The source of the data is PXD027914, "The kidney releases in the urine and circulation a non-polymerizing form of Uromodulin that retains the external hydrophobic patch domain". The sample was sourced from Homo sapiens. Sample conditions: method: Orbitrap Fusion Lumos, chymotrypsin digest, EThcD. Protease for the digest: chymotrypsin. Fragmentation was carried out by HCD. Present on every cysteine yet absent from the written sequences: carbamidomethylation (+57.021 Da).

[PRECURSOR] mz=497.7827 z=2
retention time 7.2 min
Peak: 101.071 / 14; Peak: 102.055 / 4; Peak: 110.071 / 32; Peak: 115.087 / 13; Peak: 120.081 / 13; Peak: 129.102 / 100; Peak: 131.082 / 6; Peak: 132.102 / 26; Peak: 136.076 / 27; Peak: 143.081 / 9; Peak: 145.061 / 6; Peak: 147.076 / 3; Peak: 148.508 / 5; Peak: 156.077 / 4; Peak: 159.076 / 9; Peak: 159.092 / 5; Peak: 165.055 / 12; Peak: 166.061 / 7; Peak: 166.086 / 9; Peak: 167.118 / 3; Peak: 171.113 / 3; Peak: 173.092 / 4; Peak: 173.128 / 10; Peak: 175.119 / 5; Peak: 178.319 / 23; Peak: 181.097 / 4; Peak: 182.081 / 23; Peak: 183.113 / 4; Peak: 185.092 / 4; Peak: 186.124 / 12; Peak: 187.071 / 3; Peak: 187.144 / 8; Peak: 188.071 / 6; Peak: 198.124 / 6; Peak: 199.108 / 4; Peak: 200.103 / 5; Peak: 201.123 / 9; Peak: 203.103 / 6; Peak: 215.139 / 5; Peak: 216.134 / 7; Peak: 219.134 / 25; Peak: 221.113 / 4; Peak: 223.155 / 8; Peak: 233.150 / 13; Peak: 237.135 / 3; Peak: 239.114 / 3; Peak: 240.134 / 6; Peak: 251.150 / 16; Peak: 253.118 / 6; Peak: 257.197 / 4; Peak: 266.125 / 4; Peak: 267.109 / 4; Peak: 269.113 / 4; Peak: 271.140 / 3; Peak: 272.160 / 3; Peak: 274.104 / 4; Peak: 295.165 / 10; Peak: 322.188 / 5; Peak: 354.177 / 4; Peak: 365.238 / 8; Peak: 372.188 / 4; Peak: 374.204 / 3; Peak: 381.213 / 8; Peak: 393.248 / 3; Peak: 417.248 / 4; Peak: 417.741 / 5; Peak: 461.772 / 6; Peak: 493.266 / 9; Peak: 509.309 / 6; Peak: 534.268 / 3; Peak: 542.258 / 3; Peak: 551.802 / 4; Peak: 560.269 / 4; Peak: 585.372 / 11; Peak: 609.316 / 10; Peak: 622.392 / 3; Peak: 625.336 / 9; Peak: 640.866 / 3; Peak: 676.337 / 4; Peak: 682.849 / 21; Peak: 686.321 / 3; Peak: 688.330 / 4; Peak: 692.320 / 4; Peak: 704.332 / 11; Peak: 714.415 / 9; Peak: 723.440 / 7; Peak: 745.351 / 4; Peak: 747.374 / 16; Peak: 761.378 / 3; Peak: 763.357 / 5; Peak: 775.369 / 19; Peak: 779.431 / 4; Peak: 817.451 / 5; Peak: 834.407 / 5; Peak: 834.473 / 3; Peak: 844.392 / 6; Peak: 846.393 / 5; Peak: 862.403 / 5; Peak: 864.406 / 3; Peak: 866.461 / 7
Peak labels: Y immonium 136.076; y1 182.081; y2 295.165; y4 493.266; y7-H2O++ 381.213; b2 216.134; y8 866.461; b2-H2O 198.124; b2-NH3 199.108; y7 779.431; b4 374.204
Candidate: KSTGKPTLY
Confidence: highly likely, 90%
Not ruled out: none in contention
Modifications: none | Formula: C45H75N11O14 | Mass error: +1.4 ppm | Explained intensity: 13% | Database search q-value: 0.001 | Source protein: Immunoglobulin mu heavy chain (P0DOX6) | Position in protein: 554-562 | Taxon: Homo sapiens | Observed mass: 993.551 Da